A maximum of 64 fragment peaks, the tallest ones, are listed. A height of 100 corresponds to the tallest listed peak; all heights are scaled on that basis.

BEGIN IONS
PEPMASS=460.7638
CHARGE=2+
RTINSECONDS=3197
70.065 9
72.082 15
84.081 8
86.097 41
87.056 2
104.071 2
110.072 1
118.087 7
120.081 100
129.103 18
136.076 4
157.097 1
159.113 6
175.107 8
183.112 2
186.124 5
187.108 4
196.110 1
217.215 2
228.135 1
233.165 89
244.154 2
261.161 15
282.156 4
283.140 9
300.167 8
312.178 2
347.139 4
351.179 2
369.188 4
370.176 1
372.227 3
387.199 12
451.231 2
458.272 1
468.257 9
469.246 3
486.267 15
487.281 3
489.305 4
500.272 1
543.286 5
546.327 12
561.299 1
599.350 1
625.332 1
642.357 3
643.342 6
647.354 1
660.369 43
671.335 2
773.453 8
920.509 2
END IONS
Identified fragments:
y1 +V	118.087
y2 +G	175.107
y5 +KSV	489.305
y6 +G	546.327
y7 +N	660.369
y8 +L	773.453
b2 +FL	261.161
b6	647.354
y2-H2O	157.097
y7-H2O	642.357
y7-NH3	643.342
a2	233.165
SV-CO internal	159.113
GK internal	186.124
SV internal	187.108
LN internal	228.135
NGK internal	300.167
GKSV internal	372.227
NGKS internal	387.199
imm(V)	72.082
imm(K-NH3)	84.081
imm(L/I)	86.097
imm(N)	87.056
imm(F)	120.081
Best candidate: FLNGKSVGV
Certainty: 99%
Mods: none
Calculated mass: 919.5127 Da
Explained intensity: 78%
Stretches of unproven order: K5-S6

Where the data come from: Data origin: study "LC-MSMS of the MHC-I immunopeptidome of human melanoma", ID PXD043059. The sample was prepared from Homo sapiens. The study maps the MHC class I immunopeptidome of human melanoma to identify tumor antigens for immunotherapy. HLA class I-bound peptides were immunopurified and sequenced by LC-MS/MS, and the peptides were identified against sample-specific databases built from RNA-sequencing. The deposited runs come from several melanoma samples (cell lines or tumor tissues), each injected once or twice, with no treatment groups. Sample conditions: extract: MHC class I immunoprecipitated peptides. The experiment did not involve protease digestion of the sample. Acquired on orbitrap.